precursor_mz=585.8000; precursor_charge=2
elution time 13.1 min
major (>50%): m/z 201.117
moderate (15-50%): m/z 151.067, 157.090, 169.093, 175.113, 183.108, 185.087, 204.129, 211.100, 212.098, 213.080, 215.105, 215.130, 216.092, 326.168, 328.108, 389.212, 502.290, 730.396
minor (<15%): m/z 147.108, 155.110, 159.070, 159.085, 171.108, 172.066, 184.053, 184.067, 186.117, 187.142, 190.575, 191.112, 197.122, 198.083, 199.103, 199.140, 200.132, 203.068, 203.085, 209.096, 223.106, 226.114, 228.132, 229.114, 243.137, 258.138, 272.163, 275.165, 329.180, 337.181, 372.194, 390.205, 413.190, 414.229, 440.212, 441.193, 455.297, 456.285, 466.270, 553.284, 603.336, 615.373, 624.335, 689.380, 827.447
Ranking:
1) EVDPDIINAGK | possible
2) EVDPDLINAGK | possible
These differ only by I and L, which have the same mass.
Interpreted peaks for the leading candidate:
m/z 147.108: y(1)
m/z 186.117: y(2)-18
m/z 201.117: a(2)
m/z 204.129: y(2)
m/z 211.100: b(2)-18
m/z 229.114: b(2)
m/z 243.137: y(5)-17^2+
m/z 258.138: y(3)-17
m/z 275.165: y(3)
m/z 326.168: internal PDI
m/z 328.108: internal DPD
m/z 372.194: y(4)-17
m/z 389.212: y(4)
m/z 413.190: a(4)
m/z 414.229: y(8)^2+
m/z 441.193: b(4)
m/z 502.290: y(5)
m/z 553.284: internal PDIIN
m/z 615.373: y(6)
m/z 730.396: y(7)
m/z 827.447: y(8)

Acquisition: Recorded for this sample: treatment: control. Protease: trypsin. Note that fragmentation was by CID.